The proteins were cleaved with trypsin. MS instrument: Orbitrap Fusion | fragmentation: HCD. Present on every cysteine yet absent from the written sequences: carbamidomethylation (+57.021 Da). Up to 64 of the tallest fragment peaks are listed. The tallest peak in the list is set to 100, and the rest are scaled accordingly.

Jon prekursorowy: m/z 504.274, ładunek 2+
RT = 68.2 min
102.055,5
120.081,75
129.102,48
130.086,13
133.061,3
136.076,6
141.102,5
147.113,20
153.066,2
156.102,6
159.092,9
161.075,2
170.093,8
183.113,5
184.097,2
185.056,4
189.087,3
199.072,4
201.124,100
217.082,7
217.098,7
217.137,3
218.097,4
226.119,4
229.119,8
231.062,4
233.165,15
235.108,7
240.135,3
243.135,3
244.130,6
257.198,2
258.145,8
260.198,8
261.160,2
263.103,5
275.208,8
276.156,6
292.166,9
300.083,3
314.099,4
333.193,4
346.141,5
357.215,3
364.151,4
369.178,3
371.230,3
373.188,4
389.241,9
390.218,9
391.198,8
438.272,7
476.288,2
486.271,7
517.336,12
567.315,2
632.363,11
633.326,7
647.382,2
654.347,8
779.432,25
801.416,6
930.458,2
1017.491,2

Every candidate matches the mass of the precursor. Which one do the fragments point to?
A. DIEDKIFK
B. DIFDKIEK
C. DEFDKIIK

Candidate B, DIFDKIEK. b and y ion matches: 4 for A, 8 for B and 2 for C.

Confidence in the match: 0.99
Annotated peaks: E immonium 102.055, F immonium 120.081, y1-H2O 129.102, y1-NH3 130.086, y1 147.113, a2 201.124, b2 229.119, int IF-CO 233.165, int FD-CO 235.108, int IE 243.135, int DK 244.130, y2-H2O 258.145, int IF 261.160, int FD 263.103, y2 276.156, int DKI 357.215, y3-H2O 371.230, y3 389.241, y6(2+) 390.218, int FDK 391.198, y4 517.336, y5 632.363, y6 779.432